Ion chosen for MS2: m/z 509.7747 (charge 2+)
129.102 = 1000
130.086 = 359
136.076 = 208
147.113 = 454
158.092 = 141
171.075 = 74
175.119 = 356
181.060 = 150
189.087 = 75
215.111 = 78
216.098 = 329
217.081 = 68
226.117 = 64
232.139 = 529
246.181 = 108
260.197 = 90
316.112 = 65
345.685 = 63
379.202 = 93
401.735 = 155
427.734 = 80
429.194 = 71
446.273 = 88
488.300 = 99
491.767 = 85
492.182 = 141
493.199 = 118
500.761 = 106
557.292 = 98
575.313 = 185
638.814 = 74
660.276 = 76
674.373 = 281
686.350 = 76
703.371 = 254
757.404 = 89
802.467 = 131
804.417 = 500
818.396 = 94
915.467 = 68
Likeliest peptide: TDKGEEIVK, confident, 99%
Modifications: none | Elemental formula: C43H75N11O17 | Matched intensity: 42% | Cleavages seen: 6 of 8 | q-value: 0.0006 | Measured neutral mass: 1017.535 Da
Peak identities: 129.102 y1-H2O+ | 130.086 y1-NH3+ | 147.113 y1+ | 189.087 a2+ | 217.081 b2+ | 246.181 y2+ | 316.112 internal-GEE | 401.735 y7++ | 429.194 internal-GEEI | 488.300 y4+ | 500.761 prec-H2O++ | 660.276 b6+ | 674.373 y6+ | 802.467 y7+

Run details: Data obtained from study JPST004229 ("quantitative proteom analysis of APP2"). The sample analysed here came from Arabidopsis thaliana. The digesting enzyme was trypsin. For these measurements the instrument was Orbitrap Exploris 480 and fragmentation was done by HCD.